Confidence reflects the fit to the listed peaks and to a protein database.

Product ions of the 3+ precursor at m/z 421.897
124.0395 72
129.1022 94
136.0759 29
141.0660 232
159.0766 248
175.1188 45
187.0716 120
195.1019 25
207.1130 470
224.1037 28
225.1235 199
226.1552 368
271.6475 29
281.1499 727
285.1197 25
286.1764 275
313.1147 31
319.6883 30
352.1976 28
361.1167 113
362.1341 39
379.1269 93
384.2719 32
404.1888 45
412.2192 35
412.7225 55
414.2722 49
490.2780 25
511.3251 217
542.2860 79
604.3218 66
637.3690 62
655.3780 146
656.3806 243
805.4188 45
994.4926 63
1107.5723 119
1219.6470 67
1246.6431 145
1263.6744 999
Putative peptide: RLYGNTPMRR - probable
PTMs: none
Chemical formula: C53H90N20O14S
Calculated monoisotopic mass: 1262.6666 Da
Explained intensity: 25%
Bonds covered: 5 of 9
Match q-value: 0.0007
Observed mass: 1262.669 Da
Order not shown by the fragments: Y3-G4, T6-R9
Annotated peaks:
immonium Y: 136.08
y1: 175.12
y4-17(2+): 271.65
b4: 490.28
y4-17: 542.29
b5: 604.32
y8: 994.49
y9: 1107.57
parent: 1263.67
Probably mixed in: GEGSPKPGI, 2+, precursor 421.23. Ions: b2 187.07, y3 286.18, y4 414.27, y5 511.33, y7 655.38

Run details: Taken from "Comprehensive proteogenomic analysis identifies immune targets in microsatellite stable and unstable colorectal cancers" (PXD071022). This sample is of Homo sapiens origin. The sample: material: primary tumor tissue (sigmoid colon); clinical group: colon adenocarcinoma; extract: HLA class I peptides (W6/32 immunoprecipitation). Protease treatment was omitted before the peptides were measured. Mass spectrometer: Orbitrap Ascend.